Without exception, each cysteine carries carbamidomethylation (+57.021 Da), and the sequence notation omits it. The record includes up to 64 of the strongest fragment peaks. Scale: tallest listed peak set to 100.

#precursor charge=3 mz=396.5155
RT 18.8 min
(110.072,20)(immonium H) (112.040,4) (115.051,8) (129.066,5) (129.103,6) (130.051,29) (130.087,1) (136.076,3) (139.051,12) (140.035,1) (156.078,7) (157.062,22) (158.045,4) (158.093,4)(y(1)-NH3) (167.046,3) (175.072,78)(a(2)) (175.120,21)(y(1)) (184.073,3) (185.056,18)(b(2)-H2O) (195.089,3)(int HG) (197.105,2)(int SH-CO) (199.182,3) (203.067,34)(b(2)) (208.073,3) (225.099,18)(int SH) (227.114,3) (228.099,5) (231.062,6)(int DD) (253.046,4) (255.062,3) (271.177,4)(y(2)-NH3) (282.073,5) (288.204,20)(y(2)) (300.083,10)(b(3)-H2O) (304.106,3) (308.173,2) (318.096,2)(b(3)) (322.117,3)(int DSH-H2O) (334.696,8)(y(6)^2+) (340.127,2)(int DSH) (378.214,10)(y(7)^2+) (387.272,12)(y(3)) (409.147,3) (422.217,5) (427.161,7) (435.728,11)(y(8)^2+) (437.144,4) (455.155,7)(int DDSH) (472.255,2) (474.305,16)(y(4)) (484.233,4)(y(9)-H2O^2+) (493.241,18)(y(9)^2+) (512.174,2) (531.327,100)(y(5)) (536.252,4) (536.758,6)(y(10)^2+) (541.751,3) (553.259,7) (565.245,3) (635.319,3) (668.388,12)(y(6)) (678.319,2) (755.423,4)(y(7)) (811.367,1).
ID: DSDDSHGSVLR
Assignment confidence: very high, 99%
Elemental formula: C46H74N16O21
Calculated monoisotopic mass: 1186.5214 Da
Precursor error: +2.7 ppm
Cleavages seen: 10 of 10
Protein: ATP-dependent (S)-NAD(P)H-hydrate dehydratase (NAXD, Q8IW45)
Observed mass: 1186.525 Da
Order not fixed by the main ion series: none

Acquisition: Organism(s): Homo sapiens. Fragmentation was carried out by HCD.